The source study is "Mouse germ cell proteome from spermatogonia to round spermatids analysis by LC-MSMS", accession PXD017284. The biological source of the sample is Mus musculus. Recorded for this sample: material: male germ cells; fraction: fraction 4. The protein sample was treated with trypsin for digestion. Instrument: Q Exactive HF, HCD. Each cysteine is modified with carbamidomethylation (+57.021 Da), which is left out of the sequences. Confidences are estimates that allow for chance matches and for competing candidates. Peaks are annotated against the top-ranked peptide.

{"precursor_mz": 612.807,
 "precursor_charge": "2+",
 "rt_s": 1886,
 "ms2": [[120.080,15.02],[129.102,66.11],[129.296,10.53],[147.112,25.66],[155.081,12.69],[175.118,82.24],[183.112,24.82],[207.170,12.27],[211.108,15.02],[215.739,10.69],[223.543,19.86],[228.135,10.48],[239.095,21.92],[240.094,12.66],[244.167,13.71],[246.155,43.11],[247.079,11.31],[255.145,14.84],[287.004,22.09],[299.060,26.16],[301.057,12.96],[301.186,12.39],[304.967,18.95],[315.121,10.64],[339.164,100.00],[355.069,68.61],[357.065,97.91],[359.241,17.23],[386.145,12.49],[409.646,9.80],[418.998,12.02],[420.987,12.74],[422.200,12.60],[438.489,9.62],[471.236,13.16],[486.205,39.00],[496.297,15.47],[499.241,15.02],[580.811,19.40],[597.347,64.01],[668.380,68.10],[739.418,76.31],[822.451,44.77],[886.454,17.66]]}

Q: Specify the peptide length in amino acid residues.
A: A total of 11 residues.

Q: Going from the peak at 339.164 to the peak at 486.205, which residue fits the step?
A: That is a gap of 147.041, so it matches methionine (M) with oxidation (residue mass 147.035).

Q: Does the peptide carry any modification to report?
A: The answer is yes: cyclisation to pyroglutamate on the N-terminus and oxidation on M4.

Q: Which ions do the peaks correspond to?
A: {"b3": 339.164, "y1": 175.118, "y7": 739.418, "y6": 668.380, "y5": 597.347, "y8-CH4SO": 822.451, "y2": 246.155, "b4": 486.205, "a2": 183.112, "precursor-CH4SO²⁺": 580.811, "y8": 886.454, "y3": 359.241, "y4": 496.297, "b2": 211.108, "y9-NH3²⁺": 499.241, "b4-CH4SO": 422.200, "int. VQ": 228.135}

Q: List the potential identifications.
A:
1. (-17.03)-QVQM(+15.99)AATHIAR (confidence 99%)

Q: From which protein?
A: Transcription initiation factor IIB (Gtf2b, P62915), residues 227 to 237.

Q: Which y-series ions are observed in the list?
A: y1, y2, y3, y4, y5, y6, y7 and y8.

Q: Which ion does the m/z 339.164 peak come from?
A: At m/z 339.164: b3, corresponding to the first 3 residues (QVQ), charge 1+.

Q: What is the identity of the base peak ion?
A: The peak at m/z 339.164 is assigned to b3, which represents the first 3 residues (QVQ), charge 1+.